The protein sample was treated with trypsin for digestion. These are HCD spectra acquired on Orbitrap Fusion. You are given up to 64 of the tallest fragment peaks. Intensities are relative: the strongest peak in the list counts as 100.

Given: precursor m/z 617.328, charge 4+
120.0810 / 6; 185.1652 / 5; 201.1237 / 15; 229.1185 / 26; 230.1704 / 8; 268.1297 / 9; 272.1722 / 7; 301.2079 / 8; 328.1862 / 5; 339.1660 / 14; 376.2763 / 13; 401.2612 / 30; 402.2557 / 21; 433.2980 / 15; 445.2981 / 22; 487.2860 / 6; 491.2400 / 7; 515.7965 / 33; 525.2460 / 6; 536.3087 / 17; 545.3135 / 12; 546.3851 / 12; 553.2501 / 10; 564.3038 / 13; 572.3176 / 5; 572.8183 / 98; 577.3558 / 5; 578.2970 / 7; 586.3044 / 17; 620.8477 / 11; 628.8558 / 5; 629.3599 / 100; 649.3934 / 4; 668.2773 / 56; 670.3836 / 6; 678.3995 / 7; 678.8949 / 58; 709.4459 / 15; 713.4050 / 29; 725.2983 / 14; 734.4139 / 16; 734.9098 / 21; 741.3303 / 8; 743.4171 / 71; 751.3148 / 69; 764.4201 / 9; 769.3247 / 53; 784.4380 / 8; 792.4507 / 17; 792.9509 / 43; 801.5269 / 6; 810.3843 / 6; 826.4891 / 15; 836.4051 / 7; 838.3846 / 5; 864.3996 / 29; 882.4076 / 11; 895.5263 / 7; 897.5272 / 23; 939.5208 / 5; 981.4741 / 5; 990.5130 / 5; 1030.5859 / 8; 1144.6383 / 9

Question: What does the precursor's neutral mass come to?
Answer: 2465.283 Da, i.e. (m/z − 1.00728) × 4.

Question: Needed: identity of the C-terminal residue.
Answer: R, that is, arginine.

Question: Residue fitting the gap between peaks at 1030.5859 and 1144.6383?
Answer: The interval measures 114.0524 and matches asparagine (N), residue mass 114.0429.

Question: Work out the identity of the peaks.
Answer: 201.1237: int. VE-CO, 229.1185: int. VE, 230.1704: intact tag, 272.1722: y2, 301.2079: b1, 328.1862: int. VEV, 401.2612: y5++, 402.2557: b2, 487.2860: y7++, 515.7965: y8++, 553.2501: b3, 564.3038: y9-NH3++, 572.8183: y9++, 620.8477: y10-NH3++, 629.3599: y10++, 668.2773: b4, 670.3836: y11-NH3++, 678.8949: y11++, 734.4139: y12-H2O++, 734.9098: y12-NH3++, 741.3303: a5, 743.4171: y12++, 751.3148: b5-H2O, 769.3247: b5, 784.4380: y13-NH3++, 792.9509: y13++, 864.3996: b6-H2O, 882.4076: b6, 981.4741: b7, 1030.5859: y8, 1144.6383: y9

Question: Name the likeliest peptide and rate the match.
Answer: (tmt)-ATC(triox)DTIVEVLNGGDATK(tmt)PR
Assignment confidence: fairly confident, 90%
Alternatives: nothing close

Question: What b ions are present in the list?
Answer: b1, b2, b3, b4, b5, b6 and b7.

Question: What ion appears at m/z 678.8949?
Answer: At m/z 678.8949 the ion is y11++, which denotes the last 11 residues (VLNGGDATKPR), charge 2+.